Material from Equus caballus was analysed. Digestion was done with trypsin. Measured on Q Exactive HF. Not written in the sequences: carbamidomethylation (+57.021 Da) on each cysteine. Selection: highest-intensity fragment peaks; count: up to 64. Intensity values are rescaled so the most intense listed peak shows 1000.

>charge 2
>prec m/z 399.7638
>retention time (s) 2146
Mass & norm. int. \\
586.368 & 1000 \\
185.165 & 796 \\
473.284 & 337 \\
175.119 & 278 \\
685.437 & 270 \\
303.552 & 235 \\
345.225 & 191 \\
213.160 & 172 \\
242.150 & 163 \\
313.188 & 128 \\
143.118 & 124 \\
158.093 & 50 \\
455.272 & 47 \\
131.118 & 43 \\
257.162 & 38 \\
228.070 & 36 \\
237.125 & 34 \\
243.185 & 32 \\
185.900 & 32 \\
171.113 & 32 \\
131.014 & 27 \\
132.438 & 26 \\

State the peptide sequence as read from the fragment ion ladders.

The precursor at m/z 399.7638, charge 2+, has a neutral mass of 797.513 Da.

y fragments, read from the C-terminus, starting with one water and one proton (19.018):
y1 175.119: +156.101 = R
y3 345.225: +170.106 = a gap that may be A + V, or G + L/I (this step gives no order)
y4 473.284: +128.059 = Q
y5 586.368: +113.084 = L/I
y6 685.437: +99.069 = V
From the last y ion up to MH+: 113.08 = L/I

Putting the steps together: LVLQ{170.106}R. This is not a full sequence. Each L may be isoleucine.

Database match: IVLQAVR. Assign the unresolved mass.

AV weighs 170.106, for the gap of 170.106.
Its calculated mass is 797.512 Da, and the precursor gives 797.513.

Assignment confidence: 99%
Assigned peaks: 586.37 y5+; 185.17 a2+; 473.28 y4+; 175.12 y1+; 685.44 y6+; 345.23 y3+; 213.16 b2+; 242.15 internal LQ; 313.19 internal LQA; 143.12 internal AV-CO; 158.09 y1-NH3+; 455.27 y4-H2O+; 257.16 y2-NH3+; 171.11 internal AV